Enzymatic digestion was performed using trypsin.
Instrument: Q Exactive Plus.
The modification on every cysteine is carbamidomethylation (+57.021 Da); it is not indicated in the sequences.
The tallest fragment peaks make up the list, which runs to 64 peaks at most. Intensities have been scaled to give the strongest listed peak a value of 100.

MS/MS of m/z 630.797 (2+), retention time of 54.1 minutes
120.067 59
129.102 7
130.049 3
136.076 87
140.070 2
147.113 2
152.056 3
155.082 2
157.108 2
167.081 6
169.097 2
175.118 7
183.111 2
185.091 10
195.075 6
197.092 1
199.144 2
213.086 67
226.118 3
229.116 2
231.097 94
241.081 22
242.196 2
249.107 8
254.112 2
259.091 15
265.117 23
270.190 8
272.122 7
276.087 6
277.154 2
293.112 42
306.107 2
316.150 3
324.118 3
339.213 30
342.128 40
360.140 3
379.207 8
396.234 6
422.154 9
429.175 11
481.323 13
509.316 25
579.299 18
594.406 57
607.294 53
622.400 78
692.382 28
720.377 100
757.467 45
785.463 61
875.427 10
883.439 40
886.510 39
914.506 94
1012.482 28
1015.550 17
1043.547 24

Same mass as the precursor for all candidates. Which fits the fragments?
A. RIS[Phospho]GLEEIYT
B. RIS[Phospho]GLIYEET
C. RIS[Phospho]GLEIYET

B; RIS[Phospho]GLIYEET. Matched b and y ion counts: 3 for A, 7 for B and 5 for C.

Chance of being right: 99%
Fragment assignments:
mz,ion
120.067,y1
136.076,Y immonium
231.097,y2-H2O
241.081,internal EE-H2O
242.196,a2
249.107,y2
259.091,internal EE
265.117,internal YE-CO
270.190,b2
277.154,internal IY
293.112,internal YE
339.213,b3-H3PO4
360.140,y3-H2O
396.234,b4-H3PO4
422.154,internal YEE
509.316,b5-H3PO4
579.299,a5
607.294,b5
622.400,b6-H3PO4
692.382,a6
720.377,b6
785.463,b7-H3PO4
883.439,b7
914.506,b8-H3PO4
1012.482,b8
1043.547,b9-H3PO4